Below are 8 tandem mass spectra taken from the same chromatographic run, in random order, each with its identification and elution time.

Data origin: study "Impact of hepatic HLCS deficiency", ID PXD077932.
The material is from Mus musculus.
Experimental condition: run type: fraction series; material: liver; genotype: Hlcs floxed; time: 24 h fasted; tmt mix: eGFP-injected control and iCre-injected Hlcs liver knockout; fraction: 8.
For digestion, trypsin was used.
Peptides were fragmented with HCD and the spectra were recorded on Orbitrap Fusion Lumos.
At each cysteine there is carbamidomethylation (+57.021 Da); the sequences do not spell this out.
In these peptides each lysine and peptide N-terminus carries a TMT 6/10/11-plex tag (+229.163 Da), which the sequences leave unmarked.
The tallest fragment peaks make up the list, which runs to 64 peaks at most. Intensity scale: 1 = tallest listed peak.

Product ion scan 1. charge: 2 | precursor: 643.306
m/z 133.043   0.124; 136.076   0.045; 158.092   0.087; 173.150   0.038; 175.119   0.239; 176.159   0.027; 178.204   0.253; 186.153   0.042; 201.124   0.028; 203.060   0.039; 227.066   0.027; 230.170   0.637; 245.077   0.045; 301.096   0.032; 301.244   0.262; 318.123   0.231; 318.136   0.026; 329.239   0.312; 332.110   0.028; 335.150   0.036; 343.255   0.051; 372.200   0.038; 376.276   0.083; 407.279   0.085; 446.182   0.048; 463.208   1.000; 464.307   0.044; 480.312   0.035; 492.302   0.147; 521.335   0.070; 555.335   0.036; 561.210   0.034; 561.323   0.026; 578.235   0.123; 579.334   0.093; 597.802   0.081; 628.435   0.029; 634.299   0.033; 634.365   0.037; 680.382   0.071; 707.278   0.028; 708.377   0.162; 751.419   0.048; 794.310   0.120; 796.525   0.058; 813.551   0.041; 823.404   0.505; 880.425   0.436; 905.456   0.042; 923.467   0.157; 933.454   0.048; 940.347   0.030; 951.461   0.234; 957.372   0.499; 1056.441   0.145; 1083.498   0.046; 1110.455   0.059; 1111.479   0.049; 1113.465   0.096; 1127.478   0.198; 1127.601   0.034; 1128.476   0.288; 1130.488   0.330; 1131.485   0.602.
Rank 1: VYSEDGACR
Reliability: almost certain
Competing matches: none found
Identified fragments: 175.119 = y1, 335.150 = y2, 463.208 = y4, 578.235 = y5, 707.278 = y6, 794.310 = y7, 957.372 = y8, 329.239 = b1, 492.302 = b2, 579.334 = b3, 708.377 = b4, 823.404 = b5, 880.425 = b6, 951.461 = b7, 158.092 = y1-17, 318.123 = y2-17, 446.182 = y4-17, 561.210 = y5-17, 940.347 = y8-17, 561.323 = b3-18, 933.454 = b7-18, 301.244 = a1, 464.307 = a2, 680.382 = a4, 923.467 = a7, 634.299 = parent-18^2, 227.066 = int(ED-18), 245.077 = int(ED), 332.110 = int(SED), 133.043 = immonium C(cam), 136.076 = immonium Y, 230.170 = whole tag
Eluted at 26.7 min

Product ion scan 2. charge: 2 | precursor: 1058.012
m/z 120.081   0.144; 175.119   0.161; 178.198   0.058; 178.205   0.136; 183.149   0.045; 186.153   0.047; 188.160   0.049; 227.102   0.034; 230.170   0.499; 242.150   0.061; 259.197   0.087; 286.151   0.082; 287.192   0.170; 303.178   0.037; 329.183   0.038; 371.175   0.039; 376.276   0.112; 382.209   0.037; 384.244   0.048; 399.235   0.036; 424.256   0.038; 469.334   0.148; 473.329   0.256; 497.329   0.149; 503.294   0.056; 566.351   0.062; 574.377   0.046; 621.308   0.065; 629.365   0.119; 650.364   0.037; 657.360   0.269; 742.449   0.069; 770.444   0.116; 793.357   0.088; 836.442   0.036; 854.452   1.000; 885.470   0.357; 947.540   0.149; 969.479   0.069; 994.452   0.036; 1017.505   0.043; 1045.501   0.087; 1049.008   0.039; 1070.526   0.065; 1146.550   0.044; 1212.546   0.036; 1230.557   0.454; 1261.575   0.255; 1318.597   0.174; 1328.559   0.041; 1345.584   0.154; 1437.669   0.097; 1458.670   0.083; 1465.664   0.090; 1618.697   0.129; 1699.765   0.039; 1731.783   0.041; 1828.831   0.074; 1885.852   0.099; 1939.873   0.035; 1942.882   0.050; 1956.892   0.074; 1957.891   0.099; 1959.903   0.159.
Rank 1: GPLCIDCTDGFFSLQR
Reliability: almost certain
Competing matches: none found
Identified fragments: 175.119 = y1, 303.178 = y2, 503.294 = y4, 650.364 = y5, 854.452 = y7, 969.479 = y8, 1070.526 = y9, 1230.557 = y10, 1345.584 = y11, 1458.670 = y12, 1618.697 = y13, 1731.783 = y14, 1828.831 = y15, 287.192 = b1, 384.244 = b2, 497.329 = b3, 657.360 = b4, 770.444 = b5, 885.470 = b6, 1045.501 = b7, 1146.550 = b8, 1261.575 = b9, 1318.597 = b10, 1465.664 = b11, 1699.765 = b13, 286.151 = y2-17, 399.235 = y3-17, 836.442 = y7-18, 1212.546 = y10-18, 1328.559 = y11-17, 259.197 = a1, 469.334 = a3, 629.365 = a4, 742.449 = a5, 1017.505 = a7, 1437.669 = a11, 1049.008 = parent-18^2, 242.150 = int(LQ), 329.183 = int(SLQ), 371.175 = int(PLC), 120.081 = immonium F, 230.170 = whole tag
Eluted at 69.4 min

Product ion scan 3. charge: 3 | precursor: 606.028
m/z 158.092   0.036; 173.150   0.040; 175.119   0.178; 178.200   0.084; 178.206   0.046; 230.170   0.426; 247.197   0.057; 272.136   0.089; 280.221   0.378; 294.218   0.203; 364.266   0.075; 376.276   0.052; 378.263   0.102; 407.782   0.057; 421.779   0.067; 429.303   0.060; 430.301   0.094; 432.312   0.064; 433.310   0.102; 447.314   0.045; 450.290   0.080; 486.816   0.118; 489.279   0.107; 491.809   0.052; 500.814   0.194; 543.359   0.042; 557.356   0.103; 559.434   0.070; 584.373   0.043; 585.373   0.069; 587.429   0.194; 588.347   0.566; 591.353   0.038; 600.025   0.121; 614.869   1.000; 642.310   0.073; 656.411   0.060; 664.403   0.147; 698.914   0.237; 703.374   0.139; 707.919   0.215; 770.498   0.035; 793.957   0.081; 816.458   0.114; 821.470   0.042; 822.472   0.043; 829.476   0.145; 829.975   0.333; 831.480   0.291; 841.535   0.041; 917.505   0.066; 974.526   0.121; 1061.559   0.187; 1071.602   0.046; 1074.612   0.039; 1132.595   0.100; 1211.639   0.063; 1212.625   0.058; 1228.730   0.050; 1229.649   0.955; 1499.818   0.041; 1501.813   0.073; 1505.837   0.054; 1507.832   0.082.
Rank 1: KPASGTLDVSLNR
Reliability: almost certain
Competing matches: none found
Identified fragments: 175.119 = y1, 489.279 = y4, 588.347 = y5, 703.374 = y6, 816.458 = y7, 917.505 = y8, 974.526 = y9, 1061.559 = y10, 1132.595 = y11, 1229.649 = y12, 587.429 = b1, 294.218 = b1^2, 378.263 = b3^2, 421.779 = b4^2, 450.290 = b5^2, 500.814 = b6^2, 557.356 = b7^2, 1228.730 = b8, 614.869 = b8^2, 664.403 = b9^2, 707.919 = b10^2, 158.092 = y1-17, 272.136 = y2-17, 1211.639 = y12-18, 1212.625 = y12-17, 491.809 = b6-18^2, 698.914 = b10-18^2, 559.434 = a1, 600.025 = parent-18^3, 230.170 = whole tag
Eluted at 45.0 min

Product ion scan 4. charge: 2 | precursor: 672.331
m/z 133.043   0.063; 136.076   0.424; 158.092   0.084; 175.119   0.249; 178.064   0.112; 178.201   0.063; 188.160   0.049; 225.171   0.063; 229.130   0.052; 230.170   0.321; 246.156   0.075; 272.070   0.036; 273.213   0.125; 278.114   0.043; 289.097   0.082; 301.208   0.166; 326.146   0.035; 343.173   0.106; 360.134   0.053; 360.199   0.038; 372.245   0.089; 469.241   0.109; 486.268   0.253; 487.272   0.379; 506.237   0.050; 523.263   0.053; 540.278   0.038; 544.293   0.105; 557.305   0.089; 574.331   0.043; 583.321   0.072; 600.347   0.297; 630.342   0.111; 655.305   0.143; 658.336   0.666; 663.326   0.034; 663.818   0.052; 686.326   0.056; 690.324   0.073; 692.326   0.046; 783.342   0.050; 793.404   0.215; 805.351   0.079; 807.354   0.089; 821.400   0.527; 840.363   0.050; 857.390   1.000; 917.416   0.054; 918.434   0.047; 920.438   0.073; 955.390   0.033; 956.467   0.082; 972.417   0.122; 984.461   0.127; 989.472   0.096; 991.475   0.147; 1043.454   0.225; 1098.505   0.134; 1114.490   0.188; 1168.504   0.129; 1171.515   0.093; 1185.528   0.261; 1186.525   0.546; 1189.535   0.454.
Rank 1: AADGNYYNAR
Reliability: almost certain
Competing matches: none found
Identified fragments: 175.119 = y1, 246.156 = y2, 360.199 = y3, 523.263 = y4, 686.326 = y5, 857.390 = y7, 972.417 = y8, 1043.454 = y9, 301.208 = b1, 372.245 = b2, 487.272 = b3, 544.293 = b4, 658.336 = b5, 821.400 = b6, 984.461 = b7, 1098.505 = b8, 158.092 = y1-17, 229.130 = y2-17, 343.173 = y3-17, 506.237 = y4-17, 783.342 = y6-17, 840.363 = y7-17, 955.390 = y8-17, 273.213 = a1, 630.342 = a5, 793.404 = a6, 956.467 = a7, 663.326 = parent-18^2, 663.818 = parent-17^2, 278.114 = int(NY), 136.076 = immonium Y, 230.170 = whole tag
Eluted at 27.9 min

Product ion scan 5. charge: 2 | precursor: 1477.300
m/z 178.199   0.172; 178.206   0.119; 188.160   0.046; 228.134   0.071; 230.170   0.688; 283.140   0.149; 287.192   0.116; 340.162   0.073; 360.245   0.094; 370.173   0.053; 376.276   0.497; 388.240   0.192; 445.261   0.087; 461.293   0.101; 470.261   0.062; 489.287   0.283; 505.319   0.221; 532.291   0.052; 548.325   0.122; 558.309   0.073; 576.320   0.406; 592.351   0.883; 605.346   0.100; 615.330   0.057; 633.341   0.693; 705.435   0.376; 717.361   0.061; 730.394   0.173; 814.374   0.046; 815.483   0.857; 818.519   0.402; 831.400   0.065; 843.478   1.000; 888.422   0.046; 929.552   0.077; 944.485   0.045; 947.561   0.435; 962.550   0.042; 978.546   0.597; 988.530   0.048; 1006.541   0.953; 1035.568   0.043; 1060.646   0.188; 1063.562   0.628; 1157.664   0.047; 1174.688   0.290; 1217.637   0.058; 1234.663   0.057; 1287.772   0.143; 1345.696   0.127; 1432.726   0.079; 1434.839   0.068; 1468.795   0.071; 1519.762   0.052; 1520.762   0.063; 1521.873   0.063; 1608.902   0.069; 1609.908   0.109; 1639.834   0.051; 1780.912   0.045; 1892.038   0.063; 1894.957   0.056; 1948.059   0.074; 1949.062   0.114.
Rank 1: GTTSGPLYGPGQSSFLNIELISEK
Reliability: almost certain
Competing matches: none found
Identified fragments: 376.276 = y1, 505.319 = y2, 592.351 = y3, 705.435 = y4, 818.519 = y5, 947.561 = y6, 1060.646 = y7, 1174.688 = y8, 1287.772 = y9, 1434.839 = y10, 1521.873 = y11, 1608.902 = y12, 1948.059 = y16, 287.192 = b1, 388.240 = b2, 489.287 = b3, 576.320 = b4, 633.341 = b5, 730.394 = b6, 843.478 = b7, 1006.541 = b8, 1063.562 = b9, 1217.637 = b11, 1345.696 = b12, 1432.726 = b13, 1519.762 = b14, 929.552 = y6-18, 1157.664 = y8-17, 558.309 = b4-18, 615.330 = b5-18, 988.530 = b8-18, 360.245 = a2, 461.293 = a3, 548.325 = a4, 605.346 = a5, 815.483 = a7, 978.546 = a8, 1035.568 = a9, 1468.795 = parent-17^2, 228.134 = int(LN), 283.140 = int(PGQ), 340.162 = int(GPGQ), 370.173 = int(PGQS), 470.261 = int(LNIE), 230.170 = whole tag, 1520.762 = b14 isotope, 1609.908 = y12 isotope, 1949.062 = y16 isotope
Eluted at 71.5 min

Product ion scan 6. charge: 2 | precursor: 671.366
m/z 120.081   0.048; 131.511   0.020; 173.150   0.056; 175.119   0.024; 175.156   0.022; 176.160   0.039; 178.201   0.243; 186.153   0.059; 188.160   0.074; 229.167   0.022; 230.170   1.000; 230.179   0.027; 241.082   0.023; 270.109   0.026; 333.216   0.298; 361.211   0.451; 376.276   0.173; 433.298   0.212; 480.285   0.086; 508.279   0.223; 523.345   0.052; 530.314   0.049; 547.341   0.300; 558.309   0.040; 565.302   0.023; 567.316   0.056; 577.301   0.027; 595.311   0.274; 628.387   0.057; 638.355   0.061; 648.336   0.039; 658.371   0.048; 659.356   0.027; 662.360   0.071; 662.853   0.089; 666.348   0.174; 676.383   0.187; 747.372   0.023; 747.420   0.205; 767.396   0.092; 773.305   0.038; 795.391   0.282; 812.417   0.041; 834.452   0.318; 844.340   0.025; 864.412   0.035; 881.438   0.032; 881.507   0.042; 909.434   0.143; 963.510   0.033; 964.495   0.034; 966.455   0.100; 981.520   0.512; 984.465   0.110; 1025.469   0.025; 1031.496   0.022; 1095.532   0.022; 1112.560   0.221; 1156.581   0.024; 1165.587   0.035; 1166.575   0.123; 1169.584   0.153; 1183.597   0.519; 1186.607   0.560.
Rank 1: MFSAENGK
Reliability: almost certain
Competing matches: none found
Identified fragments: 376.276 = y1, 433.298 = y2, 547.341 = y3, 676.383 = y4, 747.420 = y5, 834.452 = y6, 981.520 = y7, 361.211 = b1, 508.279 = b2, 595.311 = b3, 666.348 = b4, 795.391 = b5, 909.434 = b6, 966.455 = b7, 530.314 = y3-17, 658.371 = y4-18, 659.356 = y4-17, 963.510 = y7-18, 964.495 = y7-17, 577.301 = b3-18, 648.336 = b4-18, 333.216 = a1, 480.285 = a2, 567.316 = a3, 638.355 = a4, 767.396 = a5, 881.438 = a6, 662.360 = parent-18^2, 662.853 = parent-17^2, 120.081 = immonium F, 230.170 = whole tag
Eluted at 46.0 min

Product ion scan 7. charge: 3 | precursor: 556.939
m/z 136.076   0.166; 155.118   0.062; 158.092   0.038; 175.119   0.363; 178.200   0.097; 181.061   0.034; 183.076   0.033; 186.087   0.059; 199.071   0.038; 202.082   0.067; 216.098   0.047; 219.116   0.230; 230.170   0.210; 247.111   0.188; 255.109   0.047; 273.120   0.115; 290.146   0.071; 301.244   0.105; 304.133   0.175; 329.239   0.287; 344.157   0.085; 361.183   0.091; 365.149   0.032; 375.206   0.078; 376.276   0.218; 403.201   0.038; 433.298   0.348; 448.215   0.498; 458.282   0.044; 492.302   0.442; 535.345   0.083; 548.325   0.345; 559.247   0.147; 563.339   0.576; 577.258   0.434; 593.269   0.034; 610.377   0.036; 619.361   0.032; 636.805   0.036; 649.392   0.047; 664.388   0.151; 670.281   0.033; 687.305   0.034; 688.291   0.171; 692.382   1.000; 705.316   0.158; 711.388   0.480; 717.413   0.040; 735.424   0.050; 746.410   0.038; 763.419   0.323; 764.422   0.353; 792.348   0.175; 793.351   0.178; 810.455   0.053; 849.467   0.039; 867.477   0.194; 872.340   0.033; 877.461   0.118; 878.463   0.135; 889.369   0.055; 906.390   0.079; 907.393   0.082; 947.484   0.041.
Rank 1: VYAEANSQESADR
Reliability: almost certain
Competing matches: none found
Identified fragments: 175.119 = y1, 290.146 = y2, 361.183 = y3, 448.215 = y4, 577.258 = y5, 705.316 = y6, 792.348 = y7, 906.390 = y8, 329.239 = b1, 492.302 = b2, 563.339 = b3, 692.382 = b4, 763.419 = b5, 877.461 = b6, 158.092 = y1-17, 273.120 = y2-17, 344.157 = y3-17, 216.098 = y4-17^2, 559.247 = y5-18, 687.305 = y6-18, 688.291 = y6-17, 889.369 = y8-17, 301.244 = a1, 535.345 = a3, 664.388 = a4, 735.424 = a5, 849.467 = a6, 186.087 = int(AN), 202.082 = int(NS), 136.076 = immonium Y, 230.170 = whole tag, 793.351 = y7 isotope, 907.393 = y8 isotope
Eluted at 29.6 min

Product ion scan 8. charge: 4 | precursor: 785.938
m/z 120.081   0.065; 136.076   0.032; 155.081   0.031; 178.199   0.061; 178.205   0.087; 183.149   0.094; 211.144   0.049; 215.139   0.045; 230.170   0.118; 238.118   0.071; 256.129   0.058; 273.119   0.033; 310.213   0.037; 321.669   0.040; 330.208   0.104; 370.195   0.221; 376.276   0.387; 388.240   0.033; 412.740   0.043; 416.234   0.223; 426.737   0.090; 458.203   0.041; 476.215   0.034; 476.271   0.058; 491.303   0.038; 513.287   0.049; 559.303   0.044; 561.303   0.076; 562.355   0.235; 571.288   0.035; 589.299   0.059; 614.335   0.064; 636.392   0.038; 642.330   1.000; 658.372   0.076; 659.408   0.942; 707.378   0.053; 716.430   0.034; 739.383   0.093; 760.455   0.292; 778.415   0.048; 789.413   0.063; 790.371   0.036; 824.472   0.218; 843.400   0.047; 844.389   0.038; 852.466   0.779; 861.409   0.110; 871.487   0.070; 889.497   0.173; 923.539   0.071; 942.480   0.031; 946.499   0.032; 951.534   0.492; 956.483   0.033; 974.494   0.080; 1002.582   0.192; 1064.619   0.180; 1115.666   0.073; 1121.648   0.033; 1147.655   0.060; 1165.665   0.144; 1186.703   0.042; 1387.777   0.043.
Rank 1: GEPEPIVLTPGTYGLSNALLETPWK
Reliability: almost certain
Competing matches: none found
Identified fragments: 376.276 = y1, 562.355 = y2, 659.408 = y3, 330.208 = y3^2, 760.455 = y4, 889.497 = y5, 1002.582 = y6, 1115.666 = y7, 1186.703 = y8, 1387.777 = y10, 416.234 = b2, 513.287 = b3, 642.330 = b4, 739.383 = b5, 852.466 = b6, 951.534 = b7, 1064.619 = b8, 1165.665 = b9, 871.487 = y5-18, 1147.655 = b9-18, 388.240 = a2, 614.335 = a4, 824.472 = a6, 923.539 = a7, 155.081 = int(PG), 183.149 = int(PI-28), 211.144 = int(PI), 215.139 = int(LT), 238.118 = int(TPG-18), 256.129 = int(TPG), 273.119 = int(SNA), 310.213 = int(PIV), 476.215 = int(PGTYG), 589.299 = int(PGTYGL), 136.076 = immonium Y, 230.170 = whole tag
Another precursor seems to contribute: AGSNVMQTFTFYASEDK, 3+, precursor 785.40. Ions: 491.303 = y2, 559.303 = b4, 658.372 = b5, 707.378 = y4, 778.415 = y5, 789.413 = b6
Eluted at 76.7 min